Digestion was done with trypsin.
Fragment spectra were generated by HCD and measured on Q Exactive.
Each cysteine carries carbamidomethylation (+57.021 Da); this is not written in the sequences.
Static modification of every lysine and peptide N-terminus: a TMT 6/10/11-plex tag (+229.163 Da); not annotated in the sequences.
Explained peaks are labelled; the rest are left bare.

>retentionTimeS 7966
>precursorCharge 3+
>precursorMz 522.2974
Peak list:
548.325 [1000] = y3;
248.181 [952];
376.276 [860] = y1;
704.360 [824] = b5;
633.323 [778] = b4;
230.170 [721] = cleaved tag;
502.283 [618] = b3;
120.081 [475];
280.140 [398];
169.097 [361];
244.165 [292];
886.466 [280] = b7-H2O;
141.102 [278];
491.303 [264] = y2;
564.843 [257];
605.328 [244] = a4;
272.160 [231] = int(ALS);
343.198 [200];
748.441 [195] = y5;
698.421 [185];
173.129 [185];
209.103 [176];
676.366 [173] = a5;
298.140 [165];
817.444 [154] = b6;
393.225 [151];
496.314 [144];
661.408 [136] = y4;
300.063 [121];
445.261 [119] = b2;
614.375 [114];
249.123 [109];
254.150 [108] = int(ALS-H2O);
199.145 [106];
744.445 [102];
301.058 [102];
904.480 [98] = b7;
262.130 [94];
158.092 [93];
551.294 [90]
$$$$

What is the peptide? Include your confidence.
* SQGMALSLGDK [99%]

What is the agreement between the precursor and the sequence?
Since the calculated m/z is 522.2972, the error works out to +0.5 ppm.